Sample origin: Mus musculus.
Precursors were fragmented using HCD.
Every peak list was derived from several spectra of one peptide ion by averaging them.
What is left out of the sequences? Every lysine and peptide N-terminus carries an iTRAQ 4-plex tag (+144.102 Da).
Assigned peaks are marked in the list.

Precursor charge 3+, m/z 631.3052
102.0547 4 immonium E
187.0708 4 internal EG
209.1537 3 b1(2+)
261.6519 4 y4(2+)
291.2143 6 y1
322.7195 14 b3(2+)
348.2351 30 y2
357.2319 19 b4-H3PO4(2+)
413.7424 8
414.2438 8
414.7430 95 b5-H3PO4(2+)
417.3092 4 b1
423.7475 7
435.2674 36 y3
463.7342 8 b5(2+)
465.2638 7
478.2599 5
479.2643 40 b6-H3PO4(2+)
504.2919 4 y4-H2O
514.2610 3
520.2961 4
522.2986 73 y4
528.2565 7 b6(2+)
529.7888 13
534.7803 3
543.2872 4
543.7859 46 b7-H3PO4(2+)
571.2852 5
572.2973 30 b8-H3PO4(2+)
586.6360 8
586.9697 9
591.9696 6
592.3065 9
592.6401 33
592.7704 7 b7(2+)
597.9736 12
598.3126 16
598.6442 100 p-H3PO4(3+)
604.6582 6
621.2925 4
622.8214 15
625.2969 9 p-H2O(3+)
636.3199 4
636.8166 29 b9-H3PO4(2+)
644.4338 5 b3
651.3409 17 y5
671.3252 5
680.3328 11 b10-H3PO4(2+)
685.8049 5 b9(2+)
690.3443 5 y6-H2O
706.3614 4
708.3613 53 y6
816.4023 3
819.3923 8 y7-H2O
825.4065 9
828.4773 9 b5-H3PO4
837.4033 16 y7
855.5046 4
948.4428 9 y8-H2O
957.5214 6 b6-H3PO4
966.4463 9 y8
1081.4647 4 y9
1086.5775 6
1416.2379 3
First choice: KLNS[Phospho]DEEGESSGK
How sure: 0.99
Other possibilities: n/a
Theoretical neutral mass: 1890.8937 Da | Bond coverage: 11 of 12 | Residues the ladder does not order: L2-N3